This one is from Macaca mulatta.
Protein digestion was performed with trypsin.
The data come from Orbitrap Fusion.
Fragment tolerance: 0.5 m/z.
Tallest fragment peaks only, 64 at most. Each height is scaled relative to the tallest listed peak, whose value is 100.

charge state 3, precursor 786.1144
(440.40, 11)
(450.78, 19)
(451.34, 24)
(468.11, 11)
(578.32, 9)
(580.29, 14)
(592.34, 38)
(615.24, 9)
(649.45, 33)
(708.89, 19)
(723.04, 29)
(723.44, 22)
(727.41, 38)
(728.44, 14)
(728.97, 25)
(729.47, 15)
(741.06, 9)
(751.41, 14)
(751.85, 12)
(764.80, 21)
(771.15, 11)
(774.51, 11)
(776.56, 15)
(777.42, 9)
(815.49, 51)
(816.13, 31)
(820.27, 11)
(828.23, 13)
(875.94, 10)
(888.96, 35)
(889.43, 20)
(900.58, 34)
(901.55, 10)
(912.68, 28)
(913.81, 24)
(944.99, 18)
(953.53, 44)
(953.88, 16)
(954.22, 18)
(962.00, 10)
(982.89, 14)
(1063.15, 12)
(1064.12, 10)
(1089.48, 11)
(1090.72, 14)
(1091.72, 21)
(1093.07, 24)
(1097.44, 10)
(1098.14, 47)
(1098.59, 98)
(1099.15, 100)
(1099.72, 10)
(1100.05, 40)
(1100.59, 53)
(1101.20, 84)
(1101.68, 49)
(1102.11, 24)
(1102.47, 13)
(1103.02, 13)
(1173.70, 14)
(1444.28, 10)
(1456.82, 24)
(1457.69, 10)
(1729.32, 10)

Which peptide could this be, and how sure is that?
[TMTpro]-YK[TMTpro]PWNFGQFEK[TMTpro] (high, 99%)

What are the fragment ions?
451.34 -> y1+; 580.29 -> y2+; 727.41 -> y3+; 1173.70 -> y7+; 1456.82 -> y9+; 728.97 -> y9++; 900.58 -> b2+; 450.78 -> b2++; 592.34 -> b4++; 649.45 -> b5++; 723.04 -> b6++; 751.41 -> b7++; 815.49 -> b8++; 888.96 -> b9++; 953.53 -> b10++; 578.32 -> y7-H2O++; 728.44 -> y3+ isotope; 901.55 -> b2+ isotope; 1457.69 -> y9+ isotope

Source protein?
Protein-glutamine gamma-glutamyltransferase 4 (TGM4, A0A5F8AHV0), residues 176 to 186; it is shared, with other genes numbering 1.

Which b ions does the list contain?
b2, b4, b5, b6, b7, b8, b9 and b10.

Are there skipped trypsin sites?
Missed cleavages: none.